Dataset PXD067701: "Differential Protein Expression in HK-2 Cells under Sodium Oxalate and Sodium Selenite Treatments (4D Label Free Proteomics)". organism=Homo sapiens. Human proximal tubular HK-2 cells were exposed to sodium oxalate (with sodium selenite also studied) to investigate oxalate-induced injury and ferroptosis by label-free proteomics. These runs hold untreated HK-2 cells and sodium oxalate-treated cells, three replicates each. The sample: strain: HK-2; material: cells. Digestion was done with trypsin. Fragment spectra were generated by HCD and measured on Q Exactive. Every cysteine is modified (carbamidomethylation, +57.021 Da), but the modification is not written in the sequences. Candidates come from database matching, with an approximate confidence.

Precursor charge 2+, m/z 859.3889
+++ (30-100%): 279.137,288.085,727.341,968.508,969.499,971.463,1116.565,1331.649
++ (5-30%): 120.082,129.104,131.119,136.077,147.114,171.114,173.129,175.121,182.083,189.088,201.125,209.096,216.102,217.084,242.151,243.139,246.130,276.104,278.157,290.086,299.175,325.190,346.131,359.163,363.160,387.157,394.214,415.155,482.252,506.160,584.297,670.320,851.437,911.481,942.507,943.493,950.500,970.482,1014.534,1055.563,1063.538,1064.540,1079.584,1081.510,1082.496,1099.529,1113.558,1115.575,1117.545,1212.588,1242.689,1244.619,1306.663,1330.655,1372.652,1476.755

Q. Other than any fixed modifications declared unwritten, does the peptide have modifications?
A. No.

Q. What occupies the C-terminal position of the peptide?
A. Lysine, symbol K.

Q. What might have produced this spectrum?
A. TDECIQIMGGMGFMK (secure, 99%)

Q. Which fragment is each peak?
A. y9 (971.463), y7 (727.341), y10 (1099.529), y10-NH3 (1082.496), b2 (217.084), imm. F (120.082), y4 (482.252), b4 (506.160), b3 (346.131), y11 (1212.588), y1 (147.114), y1-H2O (129.104), y2 (278.157), y6 (670.320), a2 (189.088), y12 (1372.652)

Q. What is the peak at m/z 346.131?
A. Ion b3 is the peak at m/z 346.131: the first 3 residues (TDE), charge 1+.

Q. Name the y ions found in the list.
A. y1, y2, y4, y6, y7, y9, y10, y11 and y12.